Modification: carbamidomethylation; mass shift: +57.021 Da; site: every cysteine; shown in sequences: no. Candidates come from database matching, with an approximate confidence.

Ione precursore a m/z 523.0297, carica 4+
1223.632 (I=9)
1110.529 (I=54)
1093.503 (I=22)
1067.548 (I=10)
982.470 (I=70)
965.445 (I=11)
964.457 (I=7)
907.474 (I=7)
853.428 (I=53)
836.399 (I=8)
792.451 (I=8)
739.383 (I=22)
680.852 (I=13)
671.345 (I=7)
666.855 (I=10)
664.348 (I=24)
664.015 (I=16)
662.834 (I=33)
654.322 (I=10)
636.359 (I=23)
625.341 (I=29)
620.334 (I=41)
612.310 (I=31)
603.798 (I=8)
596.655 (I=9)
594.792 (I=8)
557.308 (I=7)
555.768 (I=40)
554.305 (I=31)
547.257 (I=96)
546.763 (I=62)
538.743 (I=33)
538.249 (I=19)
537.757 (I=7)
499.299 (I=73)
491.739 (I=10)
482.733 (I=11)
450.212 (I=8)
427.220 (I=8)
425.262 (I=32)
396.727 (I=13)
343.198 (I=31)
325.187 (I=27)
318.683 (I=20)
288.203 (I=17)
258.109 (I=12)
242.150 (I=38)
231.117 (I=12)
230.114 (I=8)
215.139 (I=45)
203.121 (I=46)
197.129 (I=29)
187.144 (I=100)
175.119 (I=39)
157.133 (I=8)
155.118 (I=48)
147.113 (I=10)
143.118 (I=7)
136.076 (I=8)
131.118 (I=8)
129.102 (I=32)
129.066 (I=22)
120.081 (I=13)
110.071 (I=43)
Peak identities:
y4	499.30
a2	203.12
immonium H	110.07
y17(3+)	620.33
y1	175.12
y11(2+)	625.34
int PIN	325.19
y18(3+) iso1	664.35
y5	636.36
y5(2+)	318.68
y18(3+)	664.02
y7(2+)	396.73
b2	231.12
y16(3+)	596.66
y7	792.45
y8	907.47
Assignment: VMAAVRPDKDVDGVHPINR (secure, 99%)
Modified residues: none | Calculated mass: 2088.0898 Da | Mass error: -0.1 ppm | Explained intensity: 27% | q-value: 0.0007 | Neutral mass: 2088.090 Da | Residues whose order the peaks leave open: A4-D8, K9-V11, G13-V14, P16-N18
Likely also present: GAITIQENNAEHIR/3 at m/z 522.61, with b2 129.07, b3 242.15, y2 288.20, b4 343.20, y3 425.26, y4 554.31, y6 739.38, y7 853.43, y8 982.47, y9 1110.53

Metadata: Enzyme used for proteolysis: trypsin. Acquired on Orbitrap Exploris 480 with HCD.